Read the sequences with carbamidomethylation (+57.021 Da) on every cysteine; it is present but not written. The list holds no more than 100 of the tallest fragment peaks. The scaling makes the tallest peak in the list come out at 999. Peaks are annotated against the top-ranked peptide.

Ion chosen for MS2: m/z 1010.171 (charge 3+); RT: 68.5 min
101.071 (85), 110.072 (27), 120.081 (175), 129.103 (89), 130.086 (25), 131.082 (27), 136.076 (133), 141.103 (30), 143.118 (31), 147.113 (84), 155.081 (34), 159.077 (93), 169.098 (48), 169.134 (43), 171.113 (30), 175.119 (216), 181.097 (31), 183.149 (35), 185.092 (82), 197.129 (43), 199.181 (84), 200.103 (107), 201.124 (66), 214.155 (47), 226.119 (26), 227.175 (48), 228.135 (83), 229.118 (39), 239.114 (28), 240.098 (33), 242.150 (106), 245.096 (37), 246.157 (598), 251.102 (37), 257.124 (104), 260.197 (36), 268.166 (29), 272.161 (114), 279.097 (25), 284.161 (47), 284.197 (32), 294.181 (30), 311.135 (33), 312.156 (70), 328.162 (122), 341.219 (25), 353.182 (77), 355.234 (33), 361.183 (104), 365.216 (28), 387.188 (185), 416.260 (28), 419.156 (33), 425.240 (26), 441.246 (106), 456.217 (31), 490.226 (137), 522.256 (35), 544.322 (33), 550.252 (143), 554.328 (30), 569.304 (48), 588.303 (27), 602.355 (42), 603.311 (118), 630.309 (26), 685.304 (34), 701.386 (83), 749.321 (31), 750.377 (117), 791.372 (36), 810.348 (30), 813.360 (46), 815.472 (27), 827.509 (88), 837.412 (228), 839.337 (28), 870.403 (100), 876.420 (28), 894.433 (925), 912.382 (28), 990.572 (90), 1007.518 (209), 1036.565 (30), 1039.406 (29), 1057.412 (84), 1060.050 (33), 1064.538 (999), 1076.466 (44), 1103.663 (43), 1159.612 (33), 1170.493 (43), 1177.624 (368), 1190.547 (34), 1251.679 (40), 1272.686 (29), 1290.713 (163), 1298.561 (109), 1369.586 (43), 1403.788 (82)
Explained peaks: {"1064.538": "y10", "894.433": "y8", "246.157": "y2", "1177.624": "y11", "837.412": "y7", "175.119": "y1", "1007.518": "y9", "387.188": "b4", "120.081": "imm. F", "1290.713": "y12", "550.252": "b5", "490.226": "y4", "136.076": "imm. Y", "328.162": "internal QAQ", "603.311": "y5", "750.377": "y6", "272.161": "b3", "1298.561": "b12", "200.103": "internal QA", "242.150": "internal LQ", "441.246": "internal LQAQ", "257.124": "internal QQ", "361.183": "y3", "159.077": "b2", "101.071": "imm. Q", "199.181": "internal LL-CO", "1057.412": "b10", "228.135": "internal GLG", "1403.788": "y13", "201.124": "internal ID-CO", "227.175": "internal LL", "214.155": "internal LQ-CO", "1170.493": "b11", "1369.586": "b13", "229.118": "internal ID", "251.102": "internal YS", "522.256": "a5", "1159.612": "y11-H2O", "355.234": "internal QLL", "284.197": "internal LLG", "181.097": "y3++", "143.118": "internal LG-CO", "171.113": "internal LG", "1039.406": "b10-H2O", "1272.686": "y12-H2O", "839.337": "b8", "876.420": "y8-H2O", "131.082": "a2", "341.219": "internal LGLG", "279.097": "internal DY"}
Top hit: SAIDYSDSAM[+15.9949]LQAQQLLLGLGSFLEDAR
Confidence: 99%
Modified residues: oxidation on M10
Elemental formula: C131H210N34O46S
Share of listed intensity explained: 76%
Bond coverage: 22 of 27
Source protein: Probable cysteine--tRNA ligase, mitochondrial (CARS2, Q9HA77)
Location: 351-378
Taxon: Homo sapiens
Neutral mass: 3027.491 Da

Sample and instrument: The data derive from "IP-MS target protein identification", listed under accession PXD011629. Sample details: material: SDS-PAGE gel band of immunoprecipitate; treatment: immunoprecipitation with monoclonal antibody; extract: antibody pull-down, in-gel digest. Enzymatic digestion was performed using trypsin. The technique used to fragment the peptides was HCD.